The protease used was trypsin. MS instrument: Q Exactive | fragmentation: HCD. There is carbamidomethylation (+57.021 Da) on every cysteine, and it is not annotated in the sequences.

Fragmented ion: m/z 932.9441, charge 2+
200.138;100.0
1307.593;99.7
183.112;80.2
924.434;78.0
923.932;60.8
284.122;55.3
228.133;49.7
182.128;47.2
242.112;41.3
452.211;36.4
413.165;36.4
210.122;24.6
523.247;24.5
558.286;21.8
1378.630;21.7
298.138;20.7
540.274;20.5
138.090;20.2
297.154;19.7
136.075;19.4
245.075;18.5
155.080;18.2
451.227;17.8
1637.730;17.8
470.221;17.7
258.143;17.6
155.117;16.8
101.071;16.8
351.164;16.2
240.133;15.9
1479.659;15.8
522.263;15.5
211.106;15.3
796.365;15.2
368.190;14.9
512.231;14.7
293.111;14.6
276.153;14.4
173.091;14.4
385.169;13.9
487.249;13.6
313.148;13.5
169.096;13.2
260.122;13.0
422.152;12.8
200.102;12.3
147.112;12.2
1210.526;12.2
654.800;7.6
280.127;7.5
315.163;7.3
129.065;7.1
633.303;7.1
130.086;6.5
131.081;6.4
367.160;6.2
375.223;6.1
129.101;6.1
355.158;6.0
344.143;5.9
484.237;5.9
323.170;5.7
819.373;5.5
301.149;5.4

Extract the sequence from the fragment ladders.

The 2+ precursor at m/z 932.9441 corresponds to a neutral mass of 1863.874 Da.

y-ion series, C-terminus onward, starting at 19.018 (water plus a proton):
y1 147.112: +128.094 = K
y2 276.153: +129.041 = E
y3 375.223: +99.070 = V
y5 633.303: +258.080 = tentatively E + E
y6 796.365: +163.062 = Y
y ion 1210.526: +414.161 = a stretch that the mass alone does not identify
y ion 1307.593: +97.067 = P
y ion 1378.630: +71.037 = A
y ion 1479.659: +101.029 = T
y ion 1637.730: +158.071 = a gap that may be A + S, or G + T (this step gives no order)
The whole peptide (MH+) lies 227.15 above the last y ion, matching a gap that may be A + R, or K + V (this step gives no order)

b ladder, read from the N-terminal end, beginning with a proton (1.007):
b2 228.133: +227.126 = a gap that may be A + R, or L/I + N, or Q + V (this step gives no order)
b3 315.163: +87.030 = S
b5 487.249: +172.086 = a gap that may be A + T (this step gives no order)
b6 558.286: +71.037 = A

Across the two ladders, b 315.163 to the complement of y 1479.659: 71.07 = A

Partial sequence: [227.126 Da]SATAP[414.161 Da]Y[258.080 Da]VEK.

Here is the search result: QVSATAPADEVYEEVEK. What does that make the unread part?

227.126 Da is QV, whose residues add up to 227.127.
414.161 Da is ADEV, whose residues add up to 414.175.
258.080 Da is EE, whose residues add up to 258.085.
Its calculated mass is 1863.874 Da, and the precursor gives 1863.874.

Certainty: high
Peak annotations:
y1+: 147.112
y2+: 276.153
y3+: 375.223
y5+: 633.303
y6+: 796.365
y10+: 1210.526
y11+: 1307.593
y12+: 1378.630
y13+: 1479.659
y15+: 1637.730
y15++: 819.373
b2+: 228.133
b3+: 315.163
b5+: 487.249
b6+: 558.286
y1-H2O+: 129.101
y1-NH3+: 130.086
y2-H2O+: 258.143
b2-H2O+: 210.122
b2-NH3+: 211.106
b3-H2O+: 297.154
b3-NH3+: 298.138
b4-H2O+: 368.190
b5-NH3+: 470.221
b6-H2O+: 540.274
a1+: 101.071
a2+: 200.138
precursor-H2O++: 923.932
precursor-NH3++: 924.434
internal-AT-H2O: 155.080
internal-AP: 169.096
internal-AT: 173.091
internal-APA: 240.133
internal-SAT-H2O: 242.112
internal-DE: 245.075
internal-SAT: 260.122
internal-PAD: 284.122
internal-YE: 293.111
internal-DEV: 344.143
internal-APAD: 355.158
internal-PADE: 413.165
internal-YEE: 422.152
internal-PADEV: 512.231
imm(Y): 136.075